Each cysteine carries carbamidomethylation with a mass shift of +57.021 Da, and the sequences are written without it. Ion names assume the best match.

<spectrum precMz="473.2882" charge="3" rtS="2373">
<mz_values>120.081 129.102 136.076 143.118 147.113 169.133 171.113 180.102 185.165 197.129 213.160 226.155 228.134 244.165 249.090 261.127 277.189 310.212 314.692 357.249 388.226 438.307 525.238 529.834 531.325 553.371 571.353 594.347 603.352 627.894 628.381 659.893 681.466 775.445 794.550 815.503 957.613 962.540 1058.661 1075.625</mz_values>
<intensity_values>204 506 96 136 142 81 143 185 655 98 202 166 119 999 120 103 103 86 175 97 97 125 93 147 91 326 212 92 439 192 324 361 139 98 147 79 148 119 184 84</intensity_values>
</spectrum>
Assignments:
| m/z | ion |
|---|---|
| 147.113 | y1 +K |
| 244.165 | y2 +P |
| 357.249 | y3 +L |
| 553.371 | y5 +PV |
| 277.189 | y5^2 |
| 681.466 | y6 +K |
| 794.550 | y7 +L |
| 957.613 | y8 +Y |
| 1058.661 | y9 +T |
| 529.834 | y9^2 |
| 603.352 | y10^2 +M(ox) |
| 659.893 | y11^2 +L |
| 213.160 | b2 +VL |
| 962.540 | b8 |
| 129.102 | y1-18 |
| 226.155 | y2-18 |
| 438.307 | y4-18 |
| 571.353 | y10-64^2 |
| 594.347 | y10-18^2 |
| 627.894 | y11-64^2 |
| 185.165 | a2 |
| 169.133 | PV-28 internal |
| 197.129 | PV internal |
| 249.090 | M(ox)T internal |
| 261.127 | LM(ox) internal |
| 310.212 | PVL internal |
| 525.238 | LM(ox)TY internal |
| 136.076 | Y immonium |
Match: VLM(ox)TYLKPVLPK
Confidence: near certain
Monoisotopic mass: 1416.8414 Da; Intensity explained: 78%; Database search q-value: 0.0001; Precursor neutral mass: 1416.843 Da; Order not shown by the fragments: none

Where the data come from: Digestion protease: trypsin. Spectra were acquired by HCD fragmentation; the instrument was Orbitrap Exploris 480.